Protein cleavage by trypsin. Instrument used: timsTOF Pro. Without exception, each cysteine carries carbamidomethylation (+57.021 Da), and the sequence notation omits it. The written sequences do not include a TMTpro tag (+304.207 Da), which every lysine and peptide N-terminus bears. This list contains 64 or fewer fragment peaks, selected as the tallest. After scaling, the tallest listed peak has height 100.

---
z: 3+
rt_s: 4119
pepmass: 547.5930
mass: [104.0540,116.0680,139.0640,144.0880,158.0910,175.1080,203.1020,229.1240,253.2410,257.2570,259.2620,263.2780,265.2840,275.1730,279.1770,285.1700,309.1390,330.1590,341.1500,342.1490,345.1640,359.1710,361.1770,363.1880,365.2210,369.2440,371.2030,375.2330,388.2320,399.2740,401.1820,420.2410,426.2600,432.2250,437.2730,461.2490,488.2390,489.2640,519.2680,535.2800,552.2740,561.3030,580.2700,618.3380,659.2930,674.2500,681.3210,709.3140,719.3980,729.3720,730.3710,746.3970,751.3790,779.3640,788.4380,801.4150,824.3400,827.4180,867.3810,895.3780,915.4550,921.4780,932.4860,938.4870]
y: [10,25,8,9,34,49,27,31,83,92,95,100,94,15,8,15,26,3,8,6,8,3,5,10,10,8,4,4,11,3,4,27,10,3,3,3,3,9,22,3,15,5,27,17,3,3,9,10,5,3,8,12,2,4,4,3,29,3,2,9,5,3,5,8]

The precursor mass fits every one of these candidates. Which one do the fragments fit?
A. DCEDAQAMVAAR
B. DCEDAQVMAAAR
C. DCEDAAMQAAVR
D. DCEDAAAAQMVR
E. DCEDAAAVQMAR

Candidate B: DCEDAQVMAAAR. Ion types: b and y; matched: 7 for A, 9 for B, 6 for C, 6 for D and 6 for E.

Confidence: 99%
Peak assignments:
- imm(M), 104.0540
- y(1)-NH3, 158.0910
- y(4)-NH3, 371.2030
- y(4), 388.2320
- b(1), 420.2410
- y(5), 519.2680
- a(2), 552.2740
- b(2), 580.2700
- y(6), 618.3380
- a(3), 681.3210
- b(3), 709.3140
- y(7)-NH3, 729.3720
- y(7), 746.3970
- b(4), 824.3400
- a(5), 867.3810
- b(5), 895.3780